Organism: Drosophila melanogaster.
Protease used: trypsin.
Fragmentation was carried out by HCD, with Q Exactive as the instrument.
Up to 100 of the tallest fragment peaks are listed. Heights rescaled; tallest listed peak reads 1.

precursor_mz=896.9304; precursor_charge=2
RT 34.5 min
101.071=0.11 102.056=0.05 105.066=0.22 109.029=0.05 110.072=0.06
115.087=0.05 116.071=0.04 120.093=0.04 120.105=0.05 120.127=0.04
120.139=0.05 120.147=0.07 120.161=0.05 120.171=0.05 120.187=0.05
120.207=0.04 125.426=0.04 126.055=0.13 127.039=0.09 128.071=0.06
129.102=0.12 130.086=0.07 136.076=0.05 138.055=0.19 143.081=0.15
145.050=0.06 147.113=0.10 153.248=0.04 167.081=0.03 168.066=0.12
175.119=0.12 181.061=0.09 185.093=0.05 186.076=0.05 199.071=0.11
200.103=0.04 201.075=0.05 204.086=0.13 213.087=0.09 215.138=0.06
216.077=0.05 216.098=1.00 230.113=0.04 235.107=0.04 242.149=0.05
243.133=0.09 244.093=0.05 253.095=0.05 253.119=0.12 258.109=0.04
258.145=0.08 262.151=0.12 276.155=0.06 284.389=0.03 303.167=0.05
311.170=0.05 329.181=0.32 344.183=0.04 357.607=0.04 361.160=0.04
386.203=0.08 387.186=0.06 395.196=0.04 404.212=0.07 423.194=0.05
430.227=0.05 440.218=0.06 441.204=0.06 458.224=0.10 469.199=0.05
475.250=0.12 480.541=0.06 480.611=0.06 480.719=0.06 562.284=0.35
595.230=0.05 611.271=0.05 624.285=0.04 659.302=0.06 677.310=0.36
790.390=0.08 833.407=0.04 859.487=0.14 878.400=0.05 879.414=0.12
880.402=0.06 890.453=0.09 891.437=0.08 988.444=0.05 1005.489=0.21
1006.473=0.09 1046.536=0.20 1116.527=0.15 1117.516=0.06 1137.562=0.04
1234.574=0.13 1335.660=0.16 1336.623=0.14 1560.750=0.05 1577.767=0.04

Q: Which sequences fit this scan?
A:
1. SQLETTQNTLN[+0.9840]SAQEK | 99%

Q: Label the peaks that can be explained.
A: {"101.071": "Imm-Q", "102.056": "Imm-E", "129.102": "y1-H2O", "130.086": "y1-NH3", "147.113": "y1", "199.071": "b2-NH3", "200.103": "internal-AQ", "215.138": "internal-TL", "216.098": "b2", "230.113": "internal-TQ", "242.149": "internal-QL", "243.133": "internal-LE", "258.109": "internal-QE", "258.145": "y2-H2O", "276.155": "y2", "311.170": "b3-H2O", "329.181": "b3", "344.183": "internal-LET", "386.203": "y3-H2O", "387.186": "y3-NH3", "404.212": "y3", "430.227": "a4", "440.218": "b4-H2O", "441.204": "b4-NH3", "458.224": "b4", "475.250": "y4", "562.284": "y5", "659.302": "y6-H2O", "677.310": "y6", "790.390": "y7", "891.437": "y8", "988.444": "y9-NH3", "1005.489": "y9", "1116.527": "y10-NH3", "1234.574": "y11", "1560.750": "y14-NH3", "1577.767": "y14"}

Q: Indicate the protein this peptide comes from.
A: Klaroid protein (koi, A0A0B4KEE4), residues 119 to 134.

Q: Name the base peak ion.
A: The ion observed at m/z 216.098 is b2. It represents the first 2 residues (SQ), charge 1+.